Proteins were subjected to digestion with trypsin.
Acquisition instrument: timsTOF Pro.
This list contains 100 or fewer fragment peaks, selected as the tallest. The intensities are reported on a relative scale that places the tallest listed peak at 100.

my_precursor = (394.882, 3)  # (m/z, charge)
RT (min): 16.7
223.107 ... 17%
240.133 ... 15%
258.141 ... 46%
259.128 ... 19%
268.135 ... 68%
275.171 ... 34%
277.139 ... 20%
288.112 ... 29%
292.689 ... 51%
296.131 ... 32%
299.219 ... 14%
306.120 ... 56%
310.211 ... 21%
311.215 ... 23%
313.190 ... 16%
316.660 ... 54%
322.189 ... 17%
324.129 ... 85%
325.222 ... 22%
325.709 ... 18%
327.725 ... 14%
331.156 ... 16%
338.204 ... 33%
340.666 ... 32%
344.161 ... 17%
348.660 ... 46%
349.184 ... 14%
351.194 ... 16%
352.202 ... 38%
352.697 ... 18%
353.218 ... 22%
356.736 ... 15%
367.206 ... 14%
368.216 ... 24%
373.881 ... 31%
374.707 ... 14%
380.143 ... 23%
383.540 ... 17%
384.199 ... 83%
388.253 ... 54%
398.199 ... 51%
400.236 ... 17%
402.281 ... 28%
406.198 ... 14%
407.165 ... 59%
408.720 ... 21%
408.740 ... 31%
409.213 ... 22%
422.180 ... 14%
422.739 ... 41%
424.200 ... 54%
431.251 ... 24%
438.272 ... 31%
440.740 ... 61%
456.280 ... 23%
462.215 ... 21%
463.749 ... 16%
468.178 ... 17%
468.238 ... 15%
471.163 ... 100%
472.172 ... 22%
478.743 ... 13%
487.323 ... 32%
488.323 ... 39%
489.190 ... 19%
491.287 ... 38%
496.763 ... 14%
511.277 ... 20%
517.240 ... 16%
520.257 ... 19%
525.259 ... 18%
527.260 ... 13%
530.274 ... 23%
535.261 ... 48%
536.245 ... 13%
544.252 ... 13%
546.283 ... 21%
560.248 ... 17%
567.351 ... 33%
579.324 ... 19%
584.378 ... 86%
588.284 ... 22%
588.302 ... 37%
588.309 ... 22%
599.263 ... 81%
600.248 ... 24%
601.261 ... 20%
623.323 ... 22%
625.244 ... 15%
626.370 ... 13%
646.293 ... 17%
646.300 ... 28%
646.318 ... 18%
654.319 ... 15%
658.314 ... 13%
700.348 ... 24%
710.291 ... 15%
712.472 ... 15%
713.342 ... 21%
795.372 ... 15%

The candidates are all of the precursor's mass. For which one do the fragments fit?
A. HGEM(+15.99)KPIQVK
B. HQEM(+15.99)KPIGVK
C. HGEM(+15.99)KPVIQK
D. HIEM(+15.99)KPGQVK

Answer: C (HGEM(+15.99)KPVIQK). Series b and y, matched ions: 9 for A, 0 for B, 13 for C and 0 for D.

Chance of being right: 99%
Fragment annotation: [(471.163, "b4"), (584.378, "y5"), (324.129, "b3"), (599.263, "b5"), (407.165, "b4-CH4SO"), (306.120, "b3-H2O"), (388.253, "y3"), (398.199, "b7++"), (292.689, "y5++"), (535.261, "b5-CH4SO"), (258.141, "y2-NH3"), (348.660, "b6++"), (275.171, "y2"), (567.351, "y5-NH3"), (487.323, "y4"), (296.131, "a3"), (438.272, "internal-PVIQ"), (325.222, "internal-KPV"), (310.211, "internal-PVI"), (795.372, "b7"), (356.736, "y6++"), (712.472, "y6")]